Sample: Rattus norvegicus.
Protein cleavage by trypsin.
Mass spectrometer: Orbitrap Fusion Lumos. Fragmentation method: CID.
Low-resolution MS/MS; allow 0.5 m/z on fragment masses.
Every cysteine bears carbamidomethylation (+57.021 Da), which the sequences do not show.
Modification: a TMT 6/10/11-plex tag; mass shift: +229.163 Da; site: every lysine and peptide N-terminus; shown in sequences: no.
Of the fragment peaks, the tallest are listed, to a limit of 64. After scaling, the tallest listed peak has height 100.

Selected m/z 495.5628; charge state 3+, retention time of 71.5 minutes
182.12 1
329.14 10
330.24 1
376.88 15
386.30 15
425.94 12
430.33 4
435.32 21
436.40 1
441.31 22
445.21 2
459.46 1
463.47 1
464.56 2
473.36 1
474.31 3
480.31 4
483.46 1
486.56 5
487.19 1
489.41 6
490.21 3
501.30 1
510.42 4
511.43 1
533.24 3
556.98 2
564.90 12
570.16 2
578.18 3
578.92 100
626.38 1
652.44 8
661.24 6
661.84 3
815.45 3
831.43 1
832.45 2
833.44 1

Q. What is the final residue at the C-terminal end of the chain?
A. Tyrosine, Y.

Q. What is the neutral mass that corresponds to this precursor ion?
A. 1483.667 Da, from (m/z − 1.00728) × 3.

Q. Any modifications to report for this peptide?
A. Negative.

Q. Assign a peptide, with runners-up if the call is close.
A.
1. TRENECHFY (near certain)

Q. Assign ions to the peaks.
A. 329.14 -> y2+; 386.30 -> b7+++; 430.33 -> b5++; 435.32 -> y6++; 510.42 -> b6++; 578.92 -> b7++; 652.44 -> b8++

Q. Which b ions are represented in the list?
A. b5, b6, b7 and b8.